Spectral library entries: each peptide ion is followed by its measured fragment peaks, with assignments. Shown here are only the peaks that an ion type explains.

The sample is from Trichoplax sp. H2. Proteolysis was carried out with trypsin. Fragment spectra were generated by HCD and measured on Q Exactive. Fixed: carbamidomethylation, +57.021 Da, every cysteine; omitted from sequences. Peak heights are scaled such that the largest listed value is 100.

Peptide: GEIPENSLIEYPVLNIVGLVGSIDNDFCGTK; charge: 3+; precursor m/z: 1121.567
270.179[6] [internal IVG]
300.154[9] [b3]
305.181[9] [y3]
310.212[5] [internal PVL]
327.201[7] [internal VLN]
341.146[10] [internal PEN]
424.254[26] [internal PVLN]
428.175[7] [internal PENS]
465.211[24] [y4]
537.338[6] [internal PVLNI]
541.261[8] [internal PENSL]
612.279[28] [y5]
636.405[5] [internal PVLNIV]
654.343[6] [internal PENSLI]
727.323[6] [b7]
840.413[19] [b8]
841.355[10] [y7]
939.359[5] [y8-NH3]
953.497[7] [b9]
956.372[44] [y8]
1069.459[25] [y9]
1082.546[18] [b10]
1156.496[32] [y10]
1195.507[6] [y11-H2O]
1196.504[7] [y11-NH3]
1213.516[100] [y11]
1245.587[22] [b11]
1312.584[36] [y12]
1441.720[7] [b13]
1482.706[26] [y14]
1581.770[17] [y15]
Chance of being right: 0.99